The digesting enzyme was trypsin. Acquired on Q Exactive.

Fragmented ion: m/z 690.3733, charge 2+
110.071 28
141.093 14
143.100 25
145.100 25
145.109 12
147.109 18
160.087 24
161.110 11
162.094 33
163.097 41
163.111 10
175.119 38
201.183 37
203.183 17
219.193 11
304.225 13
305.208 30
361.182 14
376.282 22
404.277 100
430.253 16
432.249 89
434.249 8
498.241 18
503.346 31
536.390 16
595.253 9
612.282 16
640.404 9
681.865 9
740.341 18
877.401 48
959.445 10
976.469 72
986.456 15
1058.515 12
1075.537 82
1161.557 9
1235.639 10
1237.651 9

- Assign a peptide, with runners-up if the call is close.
  (itraq8)-VVHQNHGER 0.99

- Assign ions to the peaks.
  110.071 imm(H); 175.119 y1; 361.182 y3; 376.282 a1; 404.277 b1; 498.241 y4; 503.346 b2; 595.253 y5-NH3; 612.282 y5; 640.404 b3; 681.865 parent-NH3++; 740.341 y6; 877.401 y7; 959.445 y8-NH3; 976.469 y8

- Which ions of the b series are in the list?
  b1, b2 and b3.

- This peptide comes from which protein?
  Unconventional myosin-Ic (MYO1C, O00159), residues 227 to 235.